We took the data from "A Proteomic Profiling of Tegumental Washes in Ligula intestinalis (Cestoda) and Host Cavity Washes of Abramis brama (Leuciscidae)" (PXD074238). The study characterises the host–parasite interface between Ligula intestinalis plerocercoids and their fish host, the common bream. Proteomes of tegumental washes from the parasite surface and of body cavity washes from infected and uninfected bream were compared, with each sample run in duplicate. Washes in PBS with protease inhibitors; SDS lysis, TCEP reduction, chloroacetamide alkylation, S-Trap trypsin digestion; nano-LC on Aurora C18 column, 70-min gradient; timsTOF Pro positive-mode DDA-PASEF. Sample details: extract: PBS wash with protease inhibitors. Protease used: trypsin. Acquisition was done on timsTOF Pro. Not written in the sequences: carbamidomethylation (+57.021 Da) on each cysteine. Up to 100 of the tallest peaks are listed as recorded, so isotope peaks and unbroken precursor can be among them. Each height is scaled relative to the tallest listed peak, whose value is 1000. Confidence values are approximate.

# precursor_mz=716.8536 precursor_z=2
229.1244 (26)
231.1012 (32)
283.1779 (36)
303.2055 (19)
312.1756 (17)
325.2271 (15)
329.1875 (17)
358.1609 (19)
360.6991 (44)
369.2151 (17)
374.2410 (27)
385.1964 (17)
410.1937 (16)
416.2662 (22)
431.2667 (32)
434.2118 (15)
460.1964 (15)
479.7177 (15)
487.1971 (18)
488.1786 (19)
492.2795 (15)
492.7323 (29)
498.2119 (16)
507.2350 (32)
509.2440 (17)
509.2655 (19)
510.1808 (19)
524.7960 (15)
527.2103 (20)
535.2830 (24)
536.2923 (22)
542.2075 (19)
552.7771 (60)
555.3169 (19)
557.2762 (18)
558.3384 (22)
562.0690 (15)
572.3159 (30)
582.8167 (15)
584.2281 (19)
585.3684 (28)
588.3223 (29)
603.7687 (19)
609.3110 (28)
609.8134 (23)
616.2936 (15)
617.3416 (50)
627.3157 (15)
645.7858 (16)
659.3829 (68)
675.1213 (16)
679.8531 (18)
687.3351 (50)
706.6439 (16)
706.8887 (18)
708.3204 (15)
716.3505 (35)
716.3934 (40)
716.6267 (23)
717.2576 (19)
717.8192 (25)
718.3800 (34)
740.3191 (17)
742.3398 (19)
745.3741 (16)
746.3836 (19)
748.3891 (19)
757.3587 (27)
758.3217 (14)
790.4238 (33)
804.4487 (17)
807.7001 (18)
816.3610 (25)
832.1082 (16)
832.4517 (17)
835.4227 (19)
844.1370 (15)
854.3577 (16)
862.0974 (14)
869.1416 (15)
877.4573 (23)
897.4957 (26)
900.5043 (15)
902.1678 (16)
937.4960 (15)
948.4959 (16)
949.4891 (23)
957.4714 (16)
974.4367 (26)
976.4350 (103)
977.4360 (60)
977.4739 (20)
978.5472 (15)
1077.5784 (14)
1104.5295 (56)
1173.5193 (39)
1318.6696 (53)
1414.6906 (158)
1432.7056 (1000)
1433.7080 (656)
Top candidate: GGTLKDDEWGNIK, very high
Modifications: none; Theoretical neutral mass: 1431.6994 Da; Mass error: -4.7 ppm; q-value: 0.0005; Observed mass: 1431.693 Da
Ion assignments:
* 329.1875 = b4
* 374.2410 = y3
* 431.2667 = y4
* 479.7177 = y8-H2O++
* 492.7323 = b9-H2O++
* 552.7771 = y9++
* 572.3159 = b6
* 609.3110 = y10++
* 609.8134 = y10++ M+1
* 617.3416 = y5
* 687.3351 = b7
* 746.3836 = y6
* 816.3610 = b8
* 976.4350 = y8
* 977.4360 = y8 M+1
* 1104.5295 = y9
* 1173.5193 = b11
* 1318.6696 = y11
* 1432.7056 = prec
* 1433.7080 = prec M+1